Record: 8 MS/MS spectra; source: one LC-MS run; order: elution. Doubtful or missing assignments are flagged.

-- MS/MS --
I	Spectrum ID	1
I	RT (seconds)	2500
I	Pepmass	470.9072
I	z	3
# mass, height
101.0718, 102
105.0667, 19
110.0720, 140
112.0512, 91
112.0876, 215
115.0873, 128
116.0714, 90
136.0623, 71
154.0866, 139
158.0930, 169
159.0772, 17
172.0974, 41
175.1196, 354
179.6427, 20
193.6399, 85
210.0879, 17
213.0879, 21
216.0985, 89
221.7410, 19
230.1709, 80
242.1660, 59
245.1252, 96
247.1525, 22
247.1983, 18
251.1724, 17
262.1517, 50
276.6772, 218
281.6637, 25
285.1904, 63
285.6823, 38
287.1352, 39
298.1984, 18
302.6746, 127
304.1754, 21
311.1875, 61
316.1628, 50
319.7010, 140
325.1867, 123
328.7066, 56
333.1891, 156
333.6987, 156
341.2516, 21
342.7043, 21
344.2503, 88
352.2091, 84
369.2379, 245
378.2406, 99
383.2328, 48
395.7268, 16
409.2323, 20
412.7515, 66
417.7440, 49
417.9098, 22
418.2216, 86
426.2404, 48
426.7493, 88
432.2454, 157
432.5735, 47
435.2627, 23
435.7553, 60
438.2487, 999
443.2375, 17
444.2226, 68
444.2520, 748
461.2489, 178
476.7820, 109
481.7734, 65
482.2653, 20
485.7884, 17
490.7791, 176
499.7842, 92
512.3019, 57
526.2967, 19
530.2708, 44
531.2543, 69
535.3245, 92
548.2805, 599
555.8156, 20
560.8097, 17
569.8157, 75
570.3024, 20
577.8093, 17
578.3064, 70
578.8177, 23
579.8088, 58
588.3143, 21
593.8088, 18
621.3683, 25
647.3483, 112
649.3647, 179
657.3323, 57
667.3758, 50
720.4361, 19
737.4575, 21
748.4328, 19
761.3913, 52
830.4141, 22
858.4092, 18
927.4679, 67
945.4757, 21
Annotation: 175.1196 y1 +R; 262.1517 y2 +S; 333.1891 y3 +A; 461.2489 y4 +Q; 548.2805 y5 +S; 647.3483 y6 +V; 761.3913 y7 +N; 193.6399 b1(2+) +[TMT6plex]-R; 242.1660 b2(2+) +P; 158.0930 y1-17; 245.1252 y2-17; 316.1628 y3-17; 443.2375 y4-18; 444.2226 y4-17; 530.2708 y5-18; 531.2543 y5-17; 830.4141 y8-98; 927.4679 y9-98; 276.6772 b3-98(2+); 333.6987 b4-98(2+); 383.2328 b5-98(2+); 426.7493 b6-98(2+); 490.7791 b7-98(2+); 526.2967 b8-98(2+); 569.8157 b9-98(2+); 438.2487 parent-98(3+); 159.0772 internal AS; 216.0985 internal SQ; 287.1352 internal SQA; 101.0718 imm. Q; 112.0876 imm. R-17; 230.1709 tag ion
Best hit: [TMT6plex]-RPS[Phospho]NVSQASR, probability 99%
Modified residues: a TMT 6/10/11-plex tag on the N-terminus and phosphorylation on S3; Formula: C51[13C]4H97N19[15N]O21P; Bonds covered: 9 of 9

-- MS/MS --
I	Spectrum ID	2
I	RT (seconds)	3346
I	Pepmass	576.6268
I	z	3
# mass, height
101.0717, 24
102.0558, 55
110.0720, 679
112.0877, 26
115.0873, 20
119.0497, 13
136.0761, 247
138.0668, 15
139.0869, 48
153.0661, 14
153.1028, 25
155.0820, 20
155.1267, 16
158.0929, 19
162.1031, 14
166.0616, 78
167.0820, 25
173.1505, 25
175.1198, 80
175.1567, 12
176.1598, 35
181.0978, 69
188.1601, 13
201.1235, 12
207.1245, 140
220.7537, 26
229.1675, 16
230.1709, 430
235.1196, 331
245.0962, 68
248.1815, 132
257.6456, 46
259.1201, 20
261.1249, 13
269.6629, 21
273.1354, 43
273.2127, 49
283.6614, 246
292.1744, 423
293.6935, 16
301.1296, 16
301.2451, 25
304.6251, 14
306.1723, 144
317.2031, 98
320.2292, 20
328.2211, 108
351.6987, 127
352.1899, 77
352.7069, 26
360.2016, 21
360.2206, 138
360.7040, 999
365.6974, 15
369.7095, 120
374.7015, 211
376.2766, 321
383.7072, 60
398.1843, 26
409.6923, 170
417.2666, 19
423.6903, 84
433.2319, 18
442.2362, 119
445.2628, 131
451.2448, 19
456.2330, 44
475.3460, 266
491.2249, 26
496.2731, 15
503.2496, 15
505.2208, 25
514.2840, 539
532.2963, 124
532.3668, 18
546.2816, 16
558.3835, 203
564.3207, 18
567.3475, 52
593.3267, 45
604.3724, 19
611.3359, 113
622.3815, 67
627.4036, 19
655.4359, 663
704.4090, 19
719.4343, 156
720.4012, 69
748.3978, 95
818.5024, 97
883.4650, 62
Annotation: 376.2766 y1 +K[TMT6plex]; 475.3460 y2 +V; 622.3815 y3 +M[Oxidation]; 719.4343 y4 +P; 360.2206 y4(2+); 317.2031 b1 +[TMT6plex]-S; 445.2628 b2 +Q; 423.6903 b5(2+) +S[Phospho]PH; 505.2208 b6(2+) +Y; 558.3835 y3-64; 604.3724 y3-18; 655.4359 y4-64; 328.2211 y4-64(2+); 818.5024 y5-64; 514.2840 b3-98; 611.3359 b4-98; 748.3978 b5-98; 374.7015 b5-98(2+); 456.2330 b6-98(2+); 417.2666 a2; 398.1843 internal PHY; 101.0717 imm. Q; 110.0720 imm. H; 136.0761 imm. Y; 230.1709 tag ion
Best hit: [TMT6plex]-SQS[Phospho]PHYPM[Oxidation]VK[TMT6plex], probability 99%
Modified residues: a TMT 6/10/11-plex tag on the N-terminus, phosphorylation on S3, oxidation on M8 and a TMT 6/10/11-plex tag on K10; Formula: C68[13C]8H121N16[15N]2O23PS; Bonds covered: 7 of 9

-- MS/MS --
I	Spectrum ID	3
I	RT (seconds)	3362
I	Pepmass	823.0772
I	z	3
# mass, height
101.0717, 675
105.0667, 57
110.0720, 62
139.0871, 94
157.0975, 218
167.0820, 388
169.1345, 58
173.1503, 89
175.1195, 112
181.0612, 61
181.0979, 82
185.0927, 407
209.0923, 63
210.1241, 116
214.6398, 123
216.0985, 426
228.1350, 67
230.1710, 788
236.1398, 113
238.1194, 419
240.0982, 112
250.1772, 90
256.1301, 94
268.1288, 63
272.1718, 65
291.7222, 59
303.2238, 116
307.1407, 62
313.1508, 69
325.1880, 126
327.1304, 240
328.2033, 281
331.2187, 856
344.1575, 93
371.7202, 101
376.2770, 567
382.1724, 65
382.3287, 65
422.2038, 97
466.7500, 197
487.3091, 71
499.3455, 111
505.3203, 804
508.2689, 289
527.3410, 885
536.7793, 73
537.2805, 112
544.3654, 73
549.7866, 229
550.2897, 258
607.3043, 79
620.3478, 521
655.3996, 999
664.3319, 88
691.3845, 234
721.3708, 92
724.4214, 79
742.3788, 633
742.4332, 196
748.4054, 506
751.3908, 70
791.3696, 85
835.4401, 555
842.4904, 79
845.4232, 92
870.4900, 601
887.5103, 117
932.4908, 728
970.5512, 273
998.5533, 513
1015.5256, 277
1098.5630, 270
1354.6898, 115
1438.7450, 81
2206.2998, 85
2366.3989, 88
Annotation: 376.2770 y1 +K[TMT6plex]; 505.3203 y2 +E; 620.3478 y3 +D; 691.3845 y4 +A; 748.4054 y5 +G; 835.4401 y6 +S; 932.4908 y7 +P; 466.7500 y7(2+); 331.2187 b1 +[TMT6plex]-T; 527.3410 b3 +PV; 655.3996 b4 +Q; 742.4332 b5 +S; 870.4900 b6 +Q; 998.5533 b7 +Q; 487.3091 y2-18; 1015.5256 y8-98; 508.2689 y8-98(2+); 724.4214 b5-18; 303.2238 a1; 499.3455 a3; 842.4904 a6; 970.5512 a7; 157.0975 internal PS-28; 167.0820 internal PS-18; 185.0927 internal PS; 216.0985 internal QS; 228.1350 internal VQ; 238.1194 internal PSA-18; 256.1301 internal PSA; 313.1508 internal QPS; 325.1880 internal PVQ; 344.1575 internal QSQ; 101.0717 imm. Q; 230.1710 tag ion
Best hit: [TMT6plex]-TPVQSQQPSATT[Phospho]PSGADEK[TMT6plex], probability 95%
Modified residues: a TMT 6/10/11-plex tag on the N-terminus, phosphorylation on T12 and a TMT 6/10/11-plex tag on K19; Formula: C95[13C]8H170N25[15N]2O40P; Bonds covered: 13 of 18

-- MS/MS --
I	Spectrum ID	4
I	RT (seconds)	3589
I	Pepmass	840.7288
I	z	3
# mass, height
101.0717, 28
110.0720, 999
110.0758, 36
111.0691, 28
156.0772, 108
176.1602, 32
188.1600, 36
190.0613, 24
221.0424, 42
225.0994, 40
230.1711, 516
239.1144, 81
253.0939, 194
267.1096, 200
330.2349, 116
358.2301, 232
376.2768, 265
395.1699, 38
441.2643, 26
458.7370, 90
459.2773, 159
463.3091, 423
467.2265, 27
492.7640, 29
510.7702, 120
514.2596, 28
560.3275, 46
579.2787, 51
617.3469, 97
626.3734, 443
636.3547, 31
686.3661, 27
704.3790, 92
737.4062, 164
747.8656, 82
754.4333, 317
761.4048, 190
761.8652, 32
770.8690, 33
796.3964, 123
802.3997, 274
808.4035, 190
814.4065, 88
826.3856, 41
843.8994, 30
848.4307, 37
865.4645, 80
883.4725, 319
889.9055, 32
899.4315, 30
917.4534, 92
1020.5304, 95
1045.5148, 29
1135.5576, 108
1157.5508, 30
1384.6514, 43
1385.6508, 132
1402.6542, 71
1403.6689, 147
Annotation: 376.2768 y1 +K[TMT6plex]; 463.3091 y2 +S; 626.3734 y3 +Y; 754.4333 y4 +Q; 883.4725 y5 +E; 1020.5304 y6 +H; 510.7702 y6(2+); 1135.5576 y7 +D; 358.2301 b1 +[TMT6plex]-Q; 459.2773 b2 +T; 560.3275 b3 +T; 617.3469 b4 +G; 704.3790 b5 +S; 761.4048 b6 +G; 848.4307 b7 +S; 737.4062 y4-17; 865.4645 y5-18; 441.2643 b2-18; 686.3661 b5-18; 917.4534 b8-98; 1045.5148 b9-98; 1402.6542 b12-98; 330.2349 a1; 225.0994 internal DH-28; 239.1144 internal HE-28; 253.0939 internal DH; 267.1096 internal HE; 395.1699 internal HEQ; 101.0717 imm. Q; 110.0720 imm. H; 230.1711 tag ion
Best hit: [TMT6plex]-QTTGSGSS[Phospho]QELDHEQYSK[TMT6plex], probability 95%; else [TMT6plex]-QTTGSGS[Phospho]SQELDHEQYSK[TMT6plex], probability 5%
Modified residues: a TMT 6/10/11-plex tag on the N-terminus, phosphorylation on S8 and a TMT 6/10/11-plex tag on K18; Formula: C96[13C]8H165N26[15N]2O42P; Bonds covered: 14 of 17

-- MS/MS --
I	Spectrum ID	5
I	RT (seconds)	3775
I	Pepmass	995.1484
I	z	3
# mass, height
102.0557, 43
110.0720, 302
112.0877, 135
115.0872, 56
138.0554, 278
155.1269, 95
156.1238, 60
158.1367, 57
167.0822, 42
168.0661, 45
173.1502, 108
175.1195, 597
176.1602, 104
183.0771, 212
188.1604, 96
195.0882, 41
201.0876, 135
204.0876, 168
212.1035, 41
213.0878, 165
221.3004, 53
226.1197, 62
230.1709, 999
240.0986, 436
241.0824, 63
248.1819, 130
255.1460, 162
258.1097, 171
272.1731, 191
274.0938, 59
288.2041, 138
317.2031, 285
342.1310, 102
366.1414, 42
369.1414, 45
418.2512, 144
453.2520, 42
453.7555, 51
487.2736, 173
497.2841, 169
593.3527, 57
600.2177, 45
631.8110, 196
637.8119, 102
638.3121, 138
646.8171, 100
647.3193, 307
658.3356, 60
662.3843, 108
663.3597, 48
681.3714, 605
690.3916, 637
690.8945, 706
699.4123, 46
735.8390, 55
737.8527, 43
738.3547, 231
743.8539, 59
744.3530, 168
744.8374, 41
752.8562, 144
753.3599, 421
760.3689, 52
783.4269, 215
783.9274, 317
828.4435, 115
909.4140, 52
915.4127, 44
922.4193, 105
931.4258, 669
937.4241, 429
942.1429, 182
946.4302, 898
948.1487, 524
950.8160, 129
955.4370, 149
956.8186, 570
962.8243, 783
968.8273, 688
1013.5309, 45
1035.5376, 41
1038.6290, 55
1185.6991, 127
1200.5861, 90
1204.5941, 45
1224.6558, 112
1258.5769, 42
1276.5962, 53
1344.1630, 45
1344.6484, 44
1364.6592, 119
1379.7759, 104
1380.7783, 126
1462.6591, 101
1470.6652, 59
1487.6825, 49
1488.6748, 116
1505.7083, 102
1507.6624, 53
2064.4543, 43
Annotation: 175.1195 y1 +R; 272.1731 y2 +P; 497.2841 y4 +PQ; 681.3714 y6 +PS; 1038.6290 y7 +K[TMT6plex]; 1185.6991 y8 +F; 593.3527 y8(2+); 1379.7759 y10 +GH; 690.3916 y10(2+); 783.4269 y12(2+) +AD; 317.2031 b1 +[TMT6plex]-S; 418.2512 b2 +T; 255.1460 y2-17; 663.3597 y6-18; 487.2736 b3-98; 760.3689 b6-98; 699.4123 internal GHFK[TMT6plex]; 102.0557 imm. E; 110.0720 imm. H; 112.0877 imm. R-17; 230.1709 tag ion; 690.8945 y10(2+) iso1; 783.9274 y12(2+) iso1; 1380.7783 y10 iso1
Best hit: [TMT6plex]-STS[Phospho]SGETSSGLDADGHFK[TMT6plex]PSPQPR, probability 65%; else [TMT6plex]-STSS[Phospho]GETSSGLDADGHFK[TMT6plex]PSPQPR, probability 30%

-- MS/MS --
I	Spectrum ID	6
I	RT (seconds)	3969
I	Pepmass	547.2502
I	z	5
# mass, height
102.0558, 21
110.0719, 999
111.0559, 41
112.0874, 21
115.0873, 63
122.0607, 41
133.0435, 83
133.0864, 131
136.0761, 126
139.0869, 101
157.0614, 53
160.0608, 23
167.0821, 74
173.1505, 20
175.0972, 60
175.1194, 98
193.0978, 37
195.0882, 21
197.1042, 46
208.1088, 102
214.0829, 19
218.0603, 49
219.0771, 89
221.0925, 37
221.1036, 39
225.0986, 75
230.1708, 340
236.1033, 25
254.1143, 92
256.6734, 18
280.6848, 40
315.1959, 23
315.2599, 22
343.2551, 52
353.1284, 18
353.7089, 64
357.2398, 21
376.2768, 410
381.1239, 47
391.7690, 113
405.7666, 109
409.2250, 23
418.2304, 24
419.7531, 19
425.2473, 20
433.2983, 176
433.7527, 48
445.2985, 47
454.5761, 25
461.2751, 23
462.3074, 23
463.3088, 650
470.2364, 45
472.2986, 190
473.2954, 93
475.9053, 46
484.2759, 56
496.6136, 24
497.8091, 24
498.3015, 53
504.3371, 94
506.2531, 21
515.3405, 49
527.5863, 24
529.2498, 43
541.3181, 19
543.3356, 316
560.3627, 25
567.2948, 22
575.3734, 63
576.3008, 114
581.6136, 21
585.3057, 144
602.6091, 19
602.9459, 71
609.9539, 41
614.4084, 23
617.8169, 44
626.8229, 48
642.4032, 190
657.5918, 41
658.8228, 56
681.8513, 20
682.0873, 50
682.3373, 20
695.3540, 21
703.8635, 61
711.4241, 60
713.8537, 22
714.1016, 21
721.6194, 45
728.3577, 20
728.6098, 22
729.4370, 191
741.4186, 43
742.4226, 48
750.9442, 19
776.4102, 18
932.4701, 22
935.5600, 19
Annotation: 376.2768 y1 +K[TMT6plex]; 463.3088 y2 +S; 560.3627 y3 +P; 280.6848 y3(2+); 343.2551 b1 +[TMT6plex]-L; 472.2986 b2 +E; 543.3356 b3 +A; 642.4032 b4 +V; 729.4370 b5 +S; 433.7527 b6(2+) +H; 484.2759 b7(2+) +T; 585.3057 b9(2+) +SD; 658.8228 b10(2+) +M[Oxidation]; 445.2985 y2-18; 315.1959 y4-98(2+); 711.4241 b5-18; 576.3008 b9-18(2+); 315.2599 a1; 515.3405 a3; 614.4084 a4; 193.0978 internal GY-28; 197.1042 internal SH-28; 218.0603 internal C[Carbamidomethyl]G; 221.0925 internal GY; 225.0986 internal SH; 381.1239 internal C[Carbamidomethyl]GY; 102.0558 imm. E; 110.0719 imm. H; 133.0435 imm. C(cam); 136.0761 imm. Y; 230.1708 tag ion
Best hit: [TMT6plex]-LEAVSHTSDM[Oxidation]HC[Carbamidomethyl]GYGDS[Phospho]PSK[TMT6plex], probability 85%; else [TMT6plex]-LEAVSHTSDM[Oxidation]HC[Carbamidomethyl]GY[Phospho]GDSPSK[TMT6plex], probability 10%
Modified residues: a TMT 6/10/11-plex tag on the N-terminus, oxidation on M10, carbamidomethylation on C12, phosphorylation on S17 and a TMT 6/10/11-plex tag on K20; Formula: C105[13C]8H177N28[15N]2O42PS2; Bonds covered: 12 of 19

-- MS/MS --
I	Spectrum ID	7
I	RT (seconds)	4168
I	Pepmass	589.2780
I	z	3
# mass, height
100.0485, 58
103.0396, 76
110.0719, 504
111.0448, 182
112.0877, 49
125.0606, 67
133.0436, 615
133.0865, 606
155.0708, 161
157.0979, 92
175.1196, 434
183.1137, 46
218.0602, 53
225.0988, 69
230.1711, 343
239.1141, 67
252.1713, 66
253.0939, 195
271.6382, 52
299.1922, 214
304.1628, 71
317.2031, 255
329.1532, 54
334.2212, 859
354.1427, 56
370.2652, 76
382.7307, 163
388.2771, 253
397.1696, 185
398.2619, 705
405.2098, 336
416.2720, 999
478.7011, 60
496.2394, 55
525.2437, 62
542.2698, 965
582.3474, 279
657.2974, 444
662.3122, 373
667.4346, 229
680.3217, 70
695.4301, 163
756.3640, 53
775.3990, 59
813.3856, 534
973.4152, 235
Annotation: 175.1196 y1 +R; 304.1628 y2 +E; 405.2098 y3 +T; 542.2698 y4 +H; 271.6382 y4(2+); 657.2974 y5 +D; 329.1532 y5(2+); 756.3640 y6 +V; 813.3856 y7 +G; 973.4152 y8 +C[Carbamidomethyl]; 397.1696 b1 +[TMT6plex]-S[Phospho]; 496.2394 b2 +V; 680.3217 b4 +PS; 525.2437 y4-17; 478.7011 y8-17(2+); 398.2619 b2-98; 582.3474 b4-98; 662.3122 b4-18; 695.4301 b5-98; 775.3990 b5-18; 157.0979 internal GV; 218.0602 internal C[Carbamidomethyl]G; 225.0988 internal DH-28; 239.1141 internal HT; 253.0939 internal DH; 354.1427 internal DHT; 110.0719 imm. H; 112.0877 imm. R-17; 133.0436 imm. C(cam); 230.1711 tag ion
Best hit: [TMT6plex]-S[Phospho]VPSLC[Carbamidomethyl]GVDHTER, probability 90%; else [TMT6plex]-SVPS[Phospho]LC[Carbamidomethyl]GVDHTER, probability 5%
Modified residues: a TMT 6/10/11-plex tag on the N-terminus, phosphorylation on S1 and carbamidomethylation on C6; Formula: C67[13C]4H118N20[15N]O27PS; Bonds covered: 11 of 12

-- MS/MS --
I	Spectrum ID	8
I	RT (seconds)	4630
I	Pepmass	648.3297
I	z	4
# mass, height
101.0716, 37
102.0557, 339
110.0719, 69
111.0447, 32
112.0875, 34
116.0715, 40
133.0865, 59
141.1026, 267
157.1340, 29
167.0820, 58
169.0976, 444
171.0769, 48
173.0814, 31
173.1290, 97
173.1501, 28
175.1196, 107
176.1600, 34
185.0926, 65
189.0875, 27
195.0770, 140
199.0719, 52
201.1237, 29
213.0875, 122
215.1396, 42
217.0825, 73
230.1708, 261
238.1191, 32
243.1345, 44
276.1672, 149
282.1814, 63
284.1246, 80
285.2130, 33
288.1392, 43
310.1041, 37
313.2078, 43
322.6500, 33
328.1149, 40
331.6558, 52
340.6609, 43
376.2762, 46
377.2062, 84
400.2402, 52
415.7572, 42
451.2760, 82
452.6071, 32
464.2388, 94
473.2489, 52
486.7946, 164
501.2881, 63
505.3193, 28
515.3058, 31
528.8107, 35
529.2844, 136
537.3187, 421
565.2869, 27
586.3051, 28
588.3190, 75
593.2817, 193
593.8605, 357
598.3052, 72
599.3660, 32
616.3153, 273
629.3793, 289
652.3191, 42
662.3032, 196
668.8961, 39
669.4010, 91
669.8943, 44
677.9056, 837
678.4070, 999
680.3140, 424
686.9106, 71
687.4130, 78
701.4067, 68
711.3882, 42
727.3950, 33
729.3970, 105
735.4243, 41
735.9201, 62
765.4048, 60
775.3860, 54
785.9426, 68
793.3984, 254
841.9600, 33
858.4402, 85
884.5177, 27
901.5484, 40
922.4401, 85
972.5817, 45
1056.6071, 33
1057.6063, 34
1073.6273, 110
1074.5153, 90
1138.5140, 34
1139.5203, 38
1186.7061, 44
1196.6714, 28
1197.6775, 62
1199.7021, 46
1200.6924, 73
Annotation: 175.1196 y1 +R; 276.1672 y2 +T; 586.3051 y8(2+); 377.2062 b1 +[TMT6plex]-M[Oxidation]; 464.2388 b2 +S; 593.2817 b3 +E; 680.3140 b4 +S; 793.3984 b5 +L; 922.4401 b6 +E; 1138.5140 b8 +TD; 473.2489 y4-98; 415.7572 y5-98(2+); 901.5484 y6-98; 451.2760 y6-98(2+); 972.5817 y7-98; 486.7946 y7-98(2+); 1073.6273 y8-98; 537.3187 y8-98(2+); 1186.7061 y9-98; 593.8605 y9-98(2+); 629.3793 y10-98(2+); 677.9056 y11-98(2+); 735.4243 y12-98(2+); 785.9426 y13-98(2+); 400.2402 b2-64; 529.2844 b3-64; 616.3153 b4-64; 662.3032 b4-18; 729.3970 b5-64; 775.3860 b5-18; 858.4402 b6-64; 1074.5153 b8-64; 565.2869 a3; 652.3191 a4; 765.4048 a5; 141.1026 internal PA-28; 169.0976 internal PA; 173.1290 internal SL-28; 185.0926 internal DP-28; 189.0875 internal SE-28; 199.0719 internal SE-18; 201.1237 internal SL; 213.0875 internal DP; 215.1396 internal IT; 217.0825 internal SE; 243.1345 internal LE; 282.1814 internal PAI; 284.1246 internal DPA; 101.0716 imm. Q; 102.0557 imm. E; 112.0875 imm. R-17; 230.1708 tag ion; 678.4070 y11-98(2+) iso1; 735.9201 y12-98(2+) iso1; 1139.5203 b8 iso1
Best hit: [TMT6plex]-M[Oxidation]SESLETDPAITAAK[TMT6plex]QS[Phospho]TR, probability 95%
Modified residues: a TMT 6/10/11-plex tag on the N-terminus, oxidation on M1, a TMT 6/10/11-plex tag on K15 and phosphorylation on S17; Formula: C99[13C]8H183N26[15N]2O41PS; Bonds covered: 10 of 18

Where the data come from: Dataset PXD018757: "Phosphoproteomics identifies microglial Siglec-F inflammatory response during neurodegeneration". Source organism: Mus musculus. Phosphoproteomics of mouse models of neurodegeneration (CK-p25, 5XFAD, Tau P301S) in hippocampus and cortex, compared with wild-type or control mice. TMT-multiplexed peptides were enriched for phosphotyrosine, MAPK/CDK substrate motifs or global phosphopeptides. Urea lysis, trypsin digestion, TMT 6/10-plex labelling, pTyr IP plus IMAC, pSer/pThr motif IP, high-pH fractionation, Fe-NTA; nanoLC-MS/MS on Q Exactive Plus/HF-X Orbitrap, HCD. Sample details: method: TMT labelled, phosphopeptide enrichment, LC-MS/MS. Digestion enzyme: trypsin. Spectra were acquired by HCD fragmentation.